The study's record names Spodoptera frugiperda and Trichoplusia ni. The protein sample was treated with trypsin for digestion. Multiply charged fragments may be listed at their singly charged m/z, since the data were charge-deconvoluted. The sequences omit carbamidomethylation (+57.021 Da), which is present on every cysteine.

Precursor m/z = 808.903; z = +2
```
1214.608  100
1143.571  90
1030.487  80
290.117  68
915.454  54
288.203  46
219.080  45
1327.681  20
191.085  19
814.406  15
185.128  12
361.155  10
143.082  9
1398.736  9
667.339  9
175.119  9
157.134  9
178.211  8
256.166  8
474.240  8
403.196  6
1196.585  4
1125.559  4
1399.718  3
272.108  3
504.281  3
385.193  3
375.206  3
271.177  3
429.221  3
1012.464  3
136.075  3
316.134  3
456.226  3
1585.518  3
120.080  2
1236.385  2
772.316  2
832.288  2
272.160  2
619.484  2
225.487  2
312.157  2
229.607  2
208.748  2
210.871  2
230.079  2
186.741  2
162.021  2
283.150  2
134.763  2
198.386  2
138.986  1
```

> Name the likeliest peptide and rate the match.
SMALALDTFYTDLR
Confidence: very strong, 99%

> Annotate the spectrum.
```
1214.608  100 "y10+"
1143.571  90 "y9+"
1030.487  80 "y8+"
290.117  68 "b3+"
915.454  54 "y7+"
288.203  46 "y2+"
219.080  45 "b2+"
1327.681  20 "y11+"
191.085  19 "a2+"
814.406  15 "y6+"
185.128  12 "internal AL"
361.155  10 "?"
143.082  9 "?"
1398.736  9 "y12+"
667.339  9 "y5+"
175.119  9 "y1+"
157.134  9 "internal AL-CO"
178.211  8 "?"
256.166  8 "internal ALA"
474.240  8 "b5+"
403.196  6 "b4+"
1196.585  4 "b11-H2O+"
1125.559  4 "y9-H2O+"
1399.718  3 "?"
272.108  3 "b3-H2O+"
504.281  3 "y4+"
385.193  3 "b4-H2O+"
375.206  3 "a4+"
271.177  3 "y2-NH3+"
429.221  3 "?"
1012.464  3 "y8-H2O+"
136.075  3 "Y immonium"
316.134  3 "?"
456.226  3 "b5-H2O+"
1585.518  3 "?"
120.080  2 "F immonium"
1236.385  2 "?"
772.316  2 "?"
832.288  2 "?"
272.160  2 "?"
619.484  2 "?"
225.487  2 "?"
312.157  2 "?"
229.607  2 "?"
208.748  2 "?"
210.871  2 "?"
230.079  2 "?"
186.741  2 "?"
162.021  2 "?"
283.150  2 "?"
134.763  2 "?"
198.386  2 "?"
138.986  1 "?"
```

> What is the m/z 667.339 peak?
Peak at m/z 667.339, assigned y5+: the last 5 residues (YTDLR), charge 1+.

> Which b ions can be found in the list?
b2, b3, b4 and b5.

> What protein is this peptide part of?
GPN-loop GTPase (LOC113507112, A0A7E5WY44, Trichoplusia ni), residues 232 to 245 (shared; other genes: 1).

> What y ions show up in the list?
y1, y2, y4, y5, y6, y7, y8, y9, y10, y11 and y12.